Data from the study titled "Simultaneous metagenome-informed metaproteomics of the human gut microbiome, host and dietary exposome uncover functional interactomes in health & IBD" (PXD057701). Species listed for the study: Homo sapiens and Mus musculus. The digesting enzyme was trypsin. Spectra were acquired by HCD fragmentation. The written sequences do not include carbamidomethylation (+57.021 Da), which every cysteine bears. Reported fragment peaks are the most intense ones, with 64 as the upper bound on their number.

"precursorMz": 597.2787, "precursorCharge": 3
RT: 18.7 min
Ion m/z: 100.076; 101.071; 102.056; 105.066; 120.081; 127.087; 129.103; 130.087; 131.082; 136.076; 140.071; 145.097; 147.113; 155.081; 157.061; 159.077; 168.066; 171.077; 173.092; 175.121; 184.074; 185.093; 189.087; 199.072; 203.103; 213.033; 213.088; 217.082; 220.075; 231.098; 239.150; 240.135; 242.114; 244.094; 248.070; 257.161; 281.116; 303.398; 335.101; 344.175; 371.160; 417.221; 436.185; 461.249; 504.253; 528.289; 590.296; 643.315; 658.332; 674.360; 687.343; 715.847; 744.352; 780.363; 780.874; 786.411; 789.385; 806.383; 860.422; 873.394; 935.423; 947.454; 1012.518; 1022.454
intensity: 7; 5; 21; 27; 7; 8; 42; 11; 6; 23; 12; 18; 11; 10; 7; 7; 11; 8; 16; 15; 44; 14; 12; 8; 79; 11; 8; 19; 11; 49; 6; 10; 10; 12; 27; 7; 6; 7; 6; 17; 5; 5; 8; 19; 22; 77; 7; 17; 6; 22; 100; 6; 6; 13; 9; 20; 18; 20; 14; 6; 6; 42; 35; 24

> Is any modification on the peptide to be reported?
No modifications to list.

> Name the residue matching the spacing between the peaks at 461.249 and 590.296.
The peaks are 129.047 apart, matching glutamate (E) with residue mass 129.043.

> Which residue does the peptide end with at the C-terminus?
R = arginine.

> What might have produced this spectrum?
TEEDGSEQKVPEATNR, 99%

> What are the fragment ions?
101.071: immonium Q
102.056: immonium E
175.121: y1
203.103: a2
213.088: b2-H2O
231.098: b2
344.175: y6++
461.249: y4
590.296: y5
658.332: y12++
687.343: y6
715.847: y13++
780.363: y14++
786.411: y7

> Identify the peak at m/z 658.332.
The ion at m/z 658.332 is y12++, corresponding to the last 12 residues (GSEQKVPEATNR), charge 2+.

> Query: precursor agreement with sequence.
Calc. m/z 597.2781, error +0.9 ppm.